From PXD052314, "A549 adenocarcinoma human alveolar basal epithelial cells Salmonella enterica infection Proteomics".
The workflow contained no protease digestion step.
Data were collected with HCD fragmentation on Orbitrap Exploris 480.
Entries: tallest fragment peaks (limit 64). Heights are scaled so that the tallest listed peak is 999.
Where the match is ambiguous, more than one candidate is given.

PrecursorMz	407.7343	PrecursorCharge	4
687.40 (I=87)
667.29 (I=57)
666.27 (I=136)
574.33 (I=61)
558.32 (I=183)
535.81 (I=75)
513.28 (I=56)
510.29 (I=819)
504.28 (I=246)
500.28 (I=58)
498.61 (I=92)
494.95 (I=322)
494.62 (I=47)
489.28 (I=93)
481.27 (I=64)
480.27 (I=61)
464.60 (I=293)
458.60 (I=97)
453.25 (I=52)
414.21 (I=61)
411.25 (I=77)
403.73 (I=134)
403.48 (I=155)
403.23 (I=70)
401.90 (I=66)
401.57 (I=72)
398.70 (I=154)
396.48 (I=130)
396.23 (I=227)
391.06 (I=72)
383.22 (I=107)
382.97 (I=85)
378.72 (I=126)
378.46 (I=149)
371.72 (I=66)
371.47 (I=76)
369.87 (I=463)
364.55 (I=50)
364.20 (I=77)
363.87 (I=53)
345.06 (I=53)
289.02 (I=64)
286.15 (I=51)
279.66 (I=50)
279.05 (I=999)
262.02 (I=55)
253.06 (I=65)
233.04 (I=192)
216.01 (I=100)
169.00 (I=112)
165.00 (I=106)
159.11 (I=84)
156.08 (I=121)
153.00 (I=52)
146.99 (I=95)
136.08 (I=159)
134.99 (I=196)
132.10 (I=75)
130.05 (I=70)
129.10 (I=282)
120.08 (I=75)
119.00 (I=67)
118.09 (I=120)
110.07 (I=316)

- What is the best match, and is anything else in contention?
  (+42.01)-SRQVVRSSKFRHV
Assignment confidence: confident, 99%
Close rivals: nothing close

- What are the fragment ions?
  immonium H at 110.07 | y1 at 118.09 | immonium F at 120.08 | b1 at 130.05 | y4++ at 279.66 | b2 at 286.15 | y6-NH3++ at 378.72 | p-H2O++++ at 403.23 | p-NH3++++ at 403.48 | p-NH3++++ iso1 at 403.73 | y3 at 411.25 | b3 at 414.21 | b11+++ at 458.60 | y8-NH3++ at 500.28 | b12+++ at 504.28 | b4 at 513.28 | b9++ at 535.81 | y4 at 558.32 | b11++ at 687.40

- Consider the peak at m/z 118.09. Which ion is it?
  m/z 118.09: y1, the last residue (V), charge 1+.

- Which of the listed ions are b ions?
  b1, b2, b3, b4, b9, b11 and b12.

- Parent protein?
  Coronin-1A (CORO1A, P31146, Homo sapiens), residues 2 to 14.

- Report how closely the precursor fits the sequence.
  Calc. m/z 407.7339, error +0.9 ppm.